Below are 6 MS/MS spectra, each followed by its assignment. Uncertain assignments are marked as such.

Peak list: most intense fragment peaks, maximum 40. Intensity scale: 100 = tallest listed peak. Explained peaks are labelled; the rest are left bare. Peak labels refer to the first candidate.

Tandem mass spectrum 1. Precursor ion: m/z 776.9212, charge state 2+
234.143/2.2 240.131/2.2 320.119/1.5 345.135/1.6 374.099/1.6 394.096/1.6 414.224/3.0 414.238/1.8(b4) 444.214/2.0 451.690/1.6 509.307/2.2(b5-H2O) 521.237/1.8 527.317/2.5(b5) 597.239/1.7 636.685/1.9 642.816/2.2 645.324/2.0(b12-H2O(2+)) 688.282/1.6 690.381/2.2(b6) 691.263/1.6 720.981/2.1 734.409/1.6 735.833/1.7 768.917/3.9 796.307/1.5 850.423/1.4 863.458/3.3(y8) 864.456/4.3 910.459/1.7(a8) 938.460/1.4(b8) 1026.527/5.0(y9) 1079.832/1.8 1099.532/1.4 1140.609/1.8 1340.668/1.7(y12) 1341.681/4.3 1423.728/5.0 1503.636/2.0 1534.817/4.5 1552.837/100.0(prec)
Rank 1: LVNSLYPEGSKPVK with a sodium ion in place of a proton (+21.982 Da); the site is not settled (confidence 40%)

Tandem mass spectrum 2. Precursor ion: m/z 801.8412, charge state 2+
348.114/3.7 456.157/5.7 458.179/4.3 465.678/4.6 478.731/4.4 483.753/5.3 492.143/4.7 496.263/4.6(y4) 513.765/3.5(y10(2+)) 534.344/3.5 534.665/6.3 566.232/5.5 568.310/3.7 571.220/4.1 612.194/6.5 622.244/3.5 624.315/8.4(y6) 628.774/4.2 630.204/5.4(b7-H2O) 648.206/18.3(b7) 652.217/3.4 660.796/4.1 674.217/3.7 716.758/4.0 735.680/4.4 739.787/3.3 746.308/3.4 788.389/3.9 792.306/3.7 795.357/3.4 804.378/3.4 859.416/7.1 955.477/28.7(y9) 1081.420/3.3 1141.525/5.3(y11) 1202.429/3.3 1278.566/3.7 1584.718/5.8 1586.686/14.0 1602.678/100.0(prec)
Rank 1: N[Deamidated]GDSSDAPAYGAHPSR (confidence 75%)

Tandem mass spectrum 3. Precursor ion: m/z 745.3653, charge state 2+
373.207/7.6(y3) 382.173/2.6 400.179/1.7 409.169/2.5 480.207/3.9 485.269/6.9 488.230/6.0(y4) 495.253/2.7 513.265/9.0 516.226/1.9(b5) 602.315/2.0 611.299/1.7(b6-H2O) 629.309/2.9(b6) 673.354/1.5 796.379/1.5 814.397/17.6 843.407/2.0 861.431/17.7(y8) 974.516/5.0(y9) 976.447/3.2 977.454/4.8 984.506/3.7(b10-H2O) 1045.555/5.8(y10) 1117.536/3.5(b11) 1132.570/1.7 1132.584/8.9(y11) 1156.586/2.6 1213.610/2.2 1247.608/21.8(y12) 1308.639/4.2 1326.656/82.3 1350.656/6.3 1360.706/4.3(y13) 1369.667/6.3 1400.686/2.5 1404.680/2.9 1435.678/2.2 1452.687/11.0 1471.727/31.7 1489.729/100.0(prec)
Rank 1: ELN[Deamidated]SAIGTSKDPEK (confidence 90%)

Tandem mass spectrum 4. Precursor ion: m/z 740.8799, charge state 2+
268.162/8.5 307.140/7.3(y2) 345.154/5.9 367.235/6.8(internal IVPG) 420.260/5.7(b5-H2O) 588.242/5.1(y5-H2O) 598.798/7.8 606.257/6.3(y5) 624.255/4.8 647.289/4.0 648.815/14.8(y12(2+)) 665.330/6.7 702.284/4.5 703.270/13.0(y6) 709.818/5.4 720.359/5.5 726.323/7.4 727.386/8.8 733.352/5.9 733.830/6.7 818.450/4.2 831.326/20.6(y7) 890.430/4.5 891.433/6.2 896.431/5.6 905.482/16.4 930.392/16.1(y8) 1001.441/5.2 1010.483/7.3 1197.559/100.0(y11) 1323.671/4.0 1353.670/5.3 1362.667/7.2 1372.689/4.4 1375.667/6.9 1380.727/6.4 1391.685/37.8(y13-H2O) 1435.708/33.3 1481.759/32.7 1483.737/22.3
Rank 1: AIVPGIVQN[Ammonia-loss]SPDC[Carbamidomethyl]K (confidence 65%); else AIVPGIVQ[Ammonia-loss]NSPDC[Carbamidomethyl]K (confidence 5%)
The site of the modification is ambiguous.

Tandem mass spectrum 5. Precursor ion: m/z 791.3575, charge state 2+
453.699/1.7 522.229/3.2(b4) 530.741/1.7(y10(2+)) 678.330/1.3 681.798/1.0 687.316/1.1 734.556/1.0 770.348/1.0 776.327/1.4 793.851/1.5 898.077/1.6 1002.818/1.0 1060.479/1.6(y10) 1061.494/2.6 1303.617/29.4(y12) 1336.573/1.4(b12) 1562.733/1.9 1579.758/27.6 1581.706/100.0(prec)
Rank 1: YDSRPGGYGYGYGR[Methyl] (confidence 35%)

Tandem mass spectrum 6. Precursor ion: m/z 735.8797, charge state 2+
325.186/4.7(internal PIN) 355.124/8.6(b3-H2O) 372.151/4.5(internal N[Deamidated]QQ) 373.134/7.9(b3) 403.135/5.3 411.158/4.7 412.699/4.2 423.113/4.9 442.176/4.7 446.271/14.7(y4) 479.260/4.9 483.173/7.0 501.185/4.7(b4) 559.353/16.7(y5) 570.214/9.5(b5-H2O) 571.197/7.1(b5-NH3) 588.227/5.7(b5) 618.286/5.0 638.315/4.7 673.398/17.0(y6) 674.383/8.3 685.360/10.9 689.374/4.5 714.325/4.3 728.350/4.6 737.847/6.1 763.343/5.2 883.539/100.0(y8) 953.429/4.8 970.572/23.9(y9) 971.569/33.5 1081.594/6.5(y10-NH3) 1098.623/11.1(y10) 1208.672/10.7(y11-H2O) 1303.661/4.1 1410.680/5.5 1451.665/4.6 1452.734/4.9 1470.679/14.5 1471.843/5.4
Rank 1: EN[Deamidated]QQSPINIVTAR (confidence 90%); else ENQ[Deamidated]QSPINIVTAR (confidence 5%)
The site of the modification is ambiguous.

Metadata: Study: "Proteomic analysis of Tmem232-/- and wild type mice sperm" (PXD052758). Sampled organism(s): Mus musculus. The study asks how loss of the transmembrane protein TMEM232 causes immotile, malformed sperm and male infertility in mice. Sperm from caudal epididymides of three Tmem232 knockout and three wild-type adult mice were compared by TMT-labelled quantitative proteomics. Peptides were produced with trypsin as the protease. The instrument was timsTOF Pro. Peaks come from MaxQuant's processed lists, in which most multiply charged fragments are given as 1+.